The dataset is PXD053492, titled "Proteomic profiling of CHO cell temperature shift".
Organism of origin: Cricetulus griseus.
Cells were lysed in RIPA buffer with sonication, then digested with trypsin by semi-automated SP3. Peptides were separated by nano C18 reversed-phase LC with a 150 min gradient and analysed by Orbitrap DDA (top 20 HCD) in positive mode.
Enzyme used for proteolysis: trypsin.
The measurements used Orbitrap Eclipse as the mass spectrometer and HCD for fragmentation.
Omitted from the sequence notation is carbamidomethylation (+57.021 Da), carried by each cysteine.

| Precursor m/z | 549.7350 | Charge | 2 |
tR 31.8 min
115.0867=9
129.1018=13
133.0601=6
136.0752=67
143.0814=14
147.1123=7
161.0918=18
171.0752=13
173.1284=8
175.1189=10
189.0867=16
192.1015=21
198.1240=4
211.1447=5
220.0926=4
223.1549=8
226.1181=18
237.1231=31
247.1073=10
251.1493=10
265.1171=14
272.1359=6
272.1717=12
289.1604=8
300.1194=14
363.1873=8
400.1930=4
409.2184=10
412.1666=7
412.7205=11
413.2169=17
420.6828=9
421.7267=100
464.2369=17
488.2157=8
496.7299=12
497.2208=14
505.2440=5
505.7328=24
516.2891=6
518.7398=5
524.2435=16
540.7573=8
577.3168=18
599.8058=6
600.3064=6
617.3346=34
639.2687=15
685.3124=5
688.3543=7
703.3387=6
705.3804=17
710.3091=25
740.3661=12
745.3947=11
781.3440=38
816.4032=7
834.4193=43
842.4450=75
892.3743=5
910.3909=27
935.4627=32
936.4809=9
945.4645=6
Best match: TSEAADDSFR (secure)
Elemental formula: C44H67N13O20
Precursor mass error: -6.4 ppm
Backbone bonds with an ion: 7 of 9
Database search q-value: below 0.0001
Order not shown by the fragments: T1-S2, S8-F9
Marked peaks: a(2) 161.0918; b(2)-H2O 171.0752; y(1) 175.1189; b(2) 189.0867; b(3)-H2O 300.1194; y(3) 409.2184; y(4) 524.2435; y(5) 639.2687; y(6) 710.3091; y(7) 781.3440; y(8)-H2O 892.3743; y(8) 910.3909
Probably mixed in: YTEQITSEK, charge 2, m/z 549.76; its peaks: y(1) 147.1123; b(2) 265.1171; y(3) 363.1873; y(4) 464.2369; y(5) 577.3168; y(6) 705.3804; y(7) 834.4193; y(8) 935.4627